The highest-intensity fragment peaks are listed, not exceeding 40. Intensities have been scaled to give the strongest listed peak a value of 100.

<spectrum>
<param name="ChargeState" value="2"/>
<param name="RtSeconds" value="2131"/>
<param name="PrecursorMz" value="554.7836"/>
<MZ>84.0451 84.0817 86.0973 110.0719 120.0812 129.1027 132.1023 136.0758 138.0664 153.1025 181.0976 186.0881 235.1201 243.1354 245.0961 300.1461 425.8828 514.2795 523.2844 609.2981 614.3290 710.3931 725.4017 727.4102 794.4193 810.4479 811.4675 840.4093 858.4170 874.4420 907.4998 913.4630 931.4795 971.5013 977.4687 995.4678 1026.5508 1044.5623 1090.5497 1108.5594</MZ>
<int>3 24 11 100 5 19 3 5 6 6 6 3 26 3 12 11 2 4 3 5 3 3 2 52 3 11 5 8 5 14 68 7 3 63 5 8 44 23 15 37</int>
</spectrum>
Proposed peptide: HPM(ox)PRVNEI - 99%
Modified residues: oxidation on M3 | Formula: C47H77N15O14S | Calculated monoisotopic mass: 1107.5495 Da | Precursor mass error: +2.8 ppm | Share of listed intensity explained: 66% | Backbone bonds with an ion: 4 of 8 | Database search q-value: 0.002 | Protein's organism: Homo sapiens | Observed mass: 1107.553 Da | Residues the ladder does not order: P4-E8
Peak labels: 84.0451 is imm(E-H2O), 86.0973 is imm(L/I), 110.0719 is imm(H), 132.1023 is y1, 235.1201 is b2, 243.1354 is y2-H2O, 245.0961 is int PM(ox), 710.3931 is y6-NH3, 727.4102 is y6, 810.4479 is y7-CH4SO, 874.4420 is y7, 907.4998 is y8-CH4SO, 913.4630 is b8-CH4SO, 971.5013 is y8, 977.4687 is b8, 1108.5594 is parent

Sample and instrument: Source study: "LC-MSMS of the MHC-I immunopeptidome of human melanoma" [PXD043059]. The analysed material came from Homo sapiens. Sample conditions: extract: MHC class I immunoprecipitated peptides. Sample preparation did not include digestion with a protease. Spectrometer: orbitrap.